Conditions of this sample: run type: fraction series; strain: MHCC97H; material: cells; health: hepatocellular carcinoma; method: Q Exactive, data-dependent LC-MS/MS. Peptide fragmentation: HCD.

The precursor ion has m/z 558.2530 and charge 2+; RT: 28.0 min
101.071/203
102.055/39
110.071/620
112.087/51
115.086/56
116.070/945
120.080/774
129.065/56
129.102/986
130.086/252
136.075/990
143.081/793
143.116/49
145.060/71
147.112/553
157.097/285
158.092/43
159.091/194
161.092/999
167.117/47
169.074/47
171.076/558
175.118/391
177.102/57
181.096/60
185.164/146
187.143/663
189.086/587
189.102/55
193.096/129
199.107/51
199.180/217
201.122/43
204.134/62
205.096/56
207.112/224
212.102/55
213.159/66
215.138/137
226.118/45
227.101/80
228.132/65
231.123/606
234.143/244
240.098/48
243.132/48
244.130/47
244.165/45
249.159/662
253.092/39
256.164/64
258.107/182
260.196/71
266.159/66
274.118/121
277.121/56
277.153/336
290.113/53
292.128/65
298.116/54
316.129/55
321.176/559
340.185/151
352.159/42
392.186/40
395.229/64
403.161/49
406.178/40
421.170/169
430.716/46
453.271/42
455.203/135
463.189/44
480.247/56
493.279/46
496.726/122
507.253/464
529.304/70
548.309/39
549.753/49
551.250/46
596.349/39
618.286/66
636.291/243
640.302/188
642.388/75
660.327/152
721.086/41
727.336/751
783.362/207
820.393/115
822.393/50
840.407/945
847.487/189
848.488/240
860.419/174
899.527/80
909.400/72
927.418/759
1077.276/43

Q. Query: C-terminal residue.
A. K (lysine).

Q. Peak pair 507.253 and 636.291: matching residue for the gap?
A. The gap equals 129.038 and corresponds to glutamate (E), which has a residue mass of 129.043.

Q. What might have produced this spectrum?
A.
* STSGFEWSSK 0.99

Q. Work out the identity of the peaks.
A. 102.055 -> imm. E, 120.080 -> imm. F, 129.102 -> y1-18, 130.086 -> y1-17, 147.112 -> y1, 159.091 -> imm. W, 161.092 -> a2, 171.076 -> b2-18, 189.086 -> b2, 234.143 -> y2, 258.107 -> b3-18, 274.118 -> internal-SGF-18, 292.128 -> internal-SGF, 321.176 -> y3, 392.186 -> y6^2, 403.161 -> internal-EWS, 421.170 -> internal-SGFE, 455.203 -> y8-18^2, 507.253 -> y4, 618.286 -> y5-18, 636.291 -> y5, 783.362 -> y6, 909.400 -> y8-18, 927.418 -> y8

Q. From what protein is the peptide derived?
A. Protein AHNAK2 (AHNAK2, Q8IVF2), residues 4634 to 4643.

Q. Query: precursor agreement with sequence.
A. Theory gives m/z 558.2538; the error is then -1.5 ppm.

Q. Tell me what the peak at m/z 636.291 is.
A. m/z 636.291 is labelled y5, which refers to the last 5 residues (EWSSK), charge 1+.